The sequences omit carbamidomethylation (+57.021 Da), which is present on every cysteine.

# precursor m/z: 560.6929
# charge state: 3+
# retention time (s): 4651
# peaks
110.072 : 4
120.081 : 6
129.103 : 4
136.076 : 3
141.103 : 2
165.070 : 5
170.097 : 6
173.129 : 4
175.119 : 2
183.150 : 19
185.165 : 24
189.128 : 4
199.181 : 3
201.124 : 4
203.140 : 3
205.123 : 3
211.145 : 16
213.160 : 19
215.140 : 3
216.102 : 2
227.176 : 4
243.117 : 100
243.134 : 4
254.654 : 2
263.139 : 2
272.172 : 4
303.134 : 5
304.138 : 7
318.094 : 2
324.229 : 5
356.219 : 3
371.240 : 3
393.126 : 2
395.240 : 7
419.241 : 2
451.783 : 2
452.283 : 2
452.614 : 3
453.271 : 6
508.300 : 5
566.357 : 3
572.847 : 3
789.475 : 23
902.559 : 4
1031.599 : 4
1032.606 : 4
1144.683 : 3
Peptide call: LVLPLLELPALHVPR
Match probability: 99%
Lower-ranked matches: -
Modifications: none
Molecular formula: C81H138N20O18
Error: +4.2 ppm
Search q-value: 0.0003
Neutral mass: 1679.057 Da
Fragment assignments: y1 175.119, y2 272.172, y3 371.240, y4 508.300, y4^2+ 254.654, y7 789.475, y7^2+ 395.240, y8 902.559, y8^2+ 451.783, y9 1031.599, y10 1144.683, y10^2+ 572.847, b2 213.160, a2 185.165, int LPL 324.229, int LLE 356.219, int PALH 419.241, int PLLE 453.271, int PLLEL 566.357, immonium H 110.072, y8^2+ isotope 452.283, y9 isotope 1032.606

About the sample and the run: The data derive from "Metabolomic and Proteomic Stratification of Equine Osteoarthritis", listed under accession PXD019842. Origin (species): Equus caballus. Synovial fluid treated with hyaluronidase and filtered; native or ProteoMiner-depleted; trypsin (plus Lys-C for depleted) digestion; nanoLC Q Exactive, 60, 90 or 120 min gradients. Experimental condition: material: synovial fluid; extract: ProteoMiner depleted. Enzyme: trypsin. Note that the instrument was Q Exactive.